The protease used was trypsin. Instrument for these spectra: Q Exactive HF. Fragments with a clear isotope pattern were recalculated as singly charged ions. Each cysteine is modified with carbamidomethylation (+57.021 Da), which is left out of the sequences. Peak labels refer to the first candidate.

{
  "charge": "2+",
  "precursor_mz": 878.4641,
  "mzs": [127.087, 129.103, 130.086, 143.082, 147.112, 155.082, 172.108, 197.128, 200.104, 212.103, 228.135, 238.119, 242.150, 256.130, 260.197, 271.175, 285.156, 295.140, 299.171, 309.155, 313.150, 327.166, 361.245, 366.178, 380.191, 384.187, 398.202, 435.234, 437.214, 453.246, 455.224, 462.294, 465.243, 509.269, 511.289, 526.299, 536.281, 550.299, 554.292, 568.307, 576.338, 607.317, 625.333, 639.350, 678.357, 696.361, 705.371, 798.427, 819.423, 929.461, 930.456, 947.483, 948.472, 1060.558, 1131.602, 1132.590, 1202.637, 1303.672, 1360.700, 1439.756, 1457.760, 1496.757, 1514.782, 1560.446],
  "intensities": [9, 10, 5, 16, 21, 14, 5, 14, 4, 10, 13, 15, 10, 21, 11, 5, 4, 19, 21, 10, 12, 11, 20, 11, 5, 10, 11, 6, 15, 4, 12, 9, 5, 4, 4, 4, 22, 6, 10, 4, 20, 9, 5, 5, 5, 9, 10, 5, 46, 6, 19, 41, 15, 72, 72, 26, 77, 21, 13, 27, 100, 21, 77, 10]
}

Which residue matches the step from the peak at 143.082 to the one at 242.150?
Between the peaks lies a gap of 99.068, matching valine (V), for which the residue mass is 99.068.

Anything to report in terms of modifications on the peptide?
Negative.

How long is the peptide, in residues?
The peptide is 18 residues long.

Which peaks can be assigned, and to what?
147.112: y1, 260.197: y2, 361.245: y3, 462.294: y4, 576.338: y5, 705.371: y6, 819.423: y7, 947.483: y8, 1060.558: y9, 1131.602: y10, 1202.637: y11, 1303.672: y12, 1360.700: y13, 1457.760: y14, 1514.782: y15, 143.082: b2, 242.150: b3, 299.171: b4, 453.246: b6, 554.292: b7, 625.333: b8, 696.361: b9, 1496.757: b16, 129.103: y1-H2O, 130.086: y1-NH3, 929.461: y8-H2O, 930.456: y8-NH3, 1439.756: y14-H2O, 798.427: y16-H2O++, 435.234: b6-H2O, 536.281: b7-H2O, 607.317: b8-H2O, 678.357: b9-H2O, 271.175: a4, 526.299: a7, 127.087: GP-CO internal, 155.082: GP internal, 212.103: GPG internal, 228.135: AVG internal, 238.119: PGT-H2O internal, 256.130: PGT internal, 313.150: GPGT internal, 327.166: PGTA internal, 398.202: PGTAA internal, 511.289: PGTAAL internal

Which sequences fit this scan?
AAVGPGTAALQNENTTLK
ID confidence: near certain, 99%